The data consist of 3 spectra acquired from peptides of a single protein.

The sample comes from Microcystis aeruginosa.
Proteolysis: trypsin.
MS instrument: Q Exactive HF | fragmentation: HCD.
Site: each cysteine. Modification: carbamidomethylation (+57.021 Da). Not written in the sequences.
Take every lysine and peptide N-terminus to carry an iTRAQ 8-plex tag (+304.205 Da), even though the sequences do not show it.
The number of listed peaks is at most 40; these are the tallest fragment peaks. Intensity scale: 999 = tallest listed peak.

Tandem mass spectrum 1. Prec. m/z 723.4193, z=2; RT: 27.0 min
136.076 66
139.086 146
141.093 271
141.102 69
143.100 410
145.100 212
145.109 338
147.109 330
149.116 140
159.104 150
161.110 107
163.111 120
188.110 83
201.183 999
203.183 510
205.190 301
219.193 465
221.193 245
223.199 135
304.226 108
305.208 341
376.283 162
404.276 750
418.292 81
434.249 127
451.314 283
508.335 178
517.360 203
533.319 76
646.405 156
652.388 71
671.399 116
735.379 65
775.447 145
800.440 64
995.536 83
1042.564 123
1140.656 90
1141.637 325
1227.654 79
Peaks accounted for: [(451.314, "y1"), (508.335, "y2"), (671.399, "y3"), (800.440, "y4"), (1042.564, "y6"), (404.276, "b1"), (517.360, "b2"), (646.405, "b3"), (775.447, "b4"), (995.536, "b6"), (376.283, "a1"), (136.076, "Y immonium"), (305.208, "tag ion")]
Proposed peptide: VLEEYGK [strong, 90%]

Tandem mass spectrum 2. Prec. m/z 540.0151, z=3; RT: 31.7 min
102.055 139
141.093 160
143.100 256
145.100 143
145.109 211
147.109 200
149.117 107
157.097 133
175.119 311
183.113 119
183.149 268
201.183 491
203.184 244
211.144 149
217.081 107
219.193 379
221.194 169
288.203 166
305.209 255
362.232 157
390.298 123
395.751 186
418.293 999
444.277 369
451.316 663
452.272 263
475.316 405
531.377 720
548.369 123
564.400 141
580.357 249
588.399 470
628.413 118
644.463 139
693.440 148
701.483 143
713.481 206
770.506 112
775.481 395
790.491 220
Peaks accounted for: [(451.316, "y1"), (580.357, "y2"), (693.440, "y3"), (790.491, "y4"), (395.751, "y4(2+)"), (444.277, "y5(2+)"), (418.293, "b1"), (531.377, "b2"), (644.463, "b3"), (713.481, "b4-H2O"), (390.298, "a1"), (102.055, "E immonium"), (305.209, "tag ion")]
Proposed peptide: LLISPPLEK [very strong, 99%]

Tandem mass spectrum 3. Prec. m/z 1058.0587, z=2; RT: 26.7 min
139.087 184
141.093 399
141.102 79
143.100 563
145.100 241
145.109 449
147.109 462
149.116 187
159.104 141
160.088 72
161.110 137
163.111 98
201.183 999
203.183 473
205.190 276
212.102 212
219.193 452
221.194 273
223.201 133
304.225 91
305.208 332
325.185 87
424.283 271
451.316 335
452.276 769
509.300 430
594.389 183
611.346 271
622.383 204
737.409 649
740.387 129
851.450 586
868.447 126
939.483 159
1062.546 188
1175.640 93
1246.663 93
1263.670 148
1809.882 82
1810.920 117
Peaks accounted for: [(451.316, "y1"), (611.346, "y2"), (740.387, "y3"), (868.447, "y4"), (939.483, "y5"), (452.276, "b1"), (509.300, "b2"), (622.383, "b3"), (737.409, "b4"), (851.450, "b5"), (424.283, "a1"), (594.389, "a3"), (305.208, "tag ion")]
Proposed peptide: FGLDNPDLAQECK [strong, 90%]

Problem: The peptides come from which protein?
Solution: Thiamine-phosphate synthase (thiE, B0JSC4).

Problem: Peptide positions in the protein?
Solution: FGLDNPDLAQECK (32-44), VLEEYGK (100-106), LLISPPLEK (130-138).

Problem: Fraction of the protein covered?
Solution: 29 of 338 residues (9%).